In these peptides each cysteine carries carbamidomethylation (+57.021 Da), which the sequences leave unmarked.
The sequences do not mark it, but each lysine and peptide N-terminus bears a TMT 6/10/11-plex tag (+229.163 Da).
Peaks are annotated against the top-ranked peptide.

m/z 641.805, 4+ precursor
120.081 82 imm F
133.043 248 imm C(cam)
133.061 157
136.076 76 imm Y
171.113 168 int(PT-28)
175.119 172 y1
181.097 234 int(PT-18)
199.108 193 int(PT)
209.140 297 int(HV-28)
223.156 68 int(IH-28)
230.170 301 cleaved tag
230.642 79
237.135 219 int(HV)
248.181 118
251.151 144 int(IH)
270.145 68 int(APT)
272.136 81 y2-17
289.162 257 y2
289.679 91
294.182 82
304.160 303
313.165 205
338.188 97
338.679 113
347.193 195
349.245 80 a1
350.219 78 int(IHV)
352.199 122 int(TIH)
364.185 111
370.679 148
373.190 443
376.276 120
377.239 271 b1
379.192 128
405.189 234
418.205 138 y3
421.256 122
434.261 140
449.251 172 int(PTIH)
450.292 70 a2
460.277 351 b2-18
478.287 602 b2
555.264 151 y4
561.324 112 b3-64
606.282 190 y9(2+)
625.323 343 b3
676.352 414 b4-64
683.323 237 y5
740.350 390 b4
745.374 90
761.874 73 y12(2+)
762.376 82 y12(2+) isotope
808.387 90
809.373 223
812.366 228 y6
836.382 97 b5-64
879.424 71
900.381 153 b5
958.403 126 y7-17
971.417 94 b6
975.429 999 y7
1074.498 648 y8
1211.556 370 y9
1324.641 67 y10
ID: FTM[Oxidation]DCAAPTIHVYEQHENR (almost certain, 99%)
Modified residues: oxidation on M3 | Elemental formula: C107[13C]4H167N30[15N]O35S2 | Calculated mass: 2563.1787 Da | Explained intensity: 73% | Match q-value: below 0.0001 | Observed mass: 2563.191 Da | Order taken from the database: P8-T9

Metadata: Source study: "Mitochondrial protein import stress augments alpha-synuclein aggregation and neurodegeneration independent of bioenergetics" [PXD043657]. Species sampled: Mus musculus. Sample conditions: material: spinal cord, Triton X-100 insoluble fraction; extract: 0.5% Triton X-100 insoluble fraction. Digested with trypsin. Data were collected on Orbitrap Fusion Lumos.